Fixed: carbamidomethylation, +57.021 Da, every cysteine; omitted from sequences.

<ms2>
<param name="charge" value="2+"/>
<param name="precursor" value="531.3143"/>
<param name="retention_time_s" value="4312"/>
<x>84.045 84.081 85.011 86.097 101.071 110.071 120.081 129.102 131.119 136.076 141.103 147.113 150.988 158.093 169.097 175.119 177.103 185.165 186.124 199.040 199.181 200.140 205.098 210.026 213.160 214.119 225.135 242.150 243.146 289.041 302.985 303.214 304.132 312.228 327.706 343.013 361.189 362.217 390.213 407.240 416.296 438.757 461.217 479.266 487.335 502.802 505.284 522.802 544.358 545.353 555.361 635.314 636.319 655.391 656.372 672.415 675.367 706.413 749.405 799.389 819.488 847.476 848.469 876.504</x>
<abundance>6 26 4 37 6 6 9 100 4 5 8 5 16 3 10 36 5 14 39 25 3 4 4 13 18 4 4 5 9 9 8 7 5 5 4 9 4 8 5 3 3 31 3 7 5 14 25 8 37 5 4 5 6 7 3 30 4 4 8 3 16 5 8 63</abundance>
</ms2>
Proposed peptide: GKGFQGAIKR [99%]
PTMs: none
Chemical formula: C47H80N16O12
Monoisotopic mass: 1060.6142 Da
Backbone bonds with an ion: 9 of 9
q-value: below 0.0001
Protein: Large ribosomal subunit protein uL3 (rplC, P60448)
Residues the ladder does not order: none
Peak identities: 84.05 immonium Q-NH3 | 84.08 immonium K-NH3 | 86.10 immonium L/I | 101.07 immonium Q | 120.08 immonium F | 158.09 y1-NH3 | 169.10 b2-NH3 | 175.12 y1 | 177.10 internal-GF-CO | 186.12 b2 | 205.10 internal-GF | 225.14 b3-H2O | 242.15 internal-GAI | 243.15 b3 | 303.21 y2 | 362.22 a4 | 390.21 b4 | 416.30 y3 | 438.76 y8++ | 487.34 y4 | 502.80 y9++ | 522.80 parent-NH3++ | 544.36 y5 | 655.39 y6-NH3 | 672.42 y6 | 819.49 y7 | 876.50 y8

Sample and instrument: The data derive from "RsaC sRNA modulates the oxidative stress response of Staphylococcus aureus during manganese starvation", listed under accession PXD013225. Species: Staphylococcus aureus. Sample details: material: cytoplasmic proteins; method: label-free nanoLC-MS/MS. Enzyme used for proteolysis: trypsin.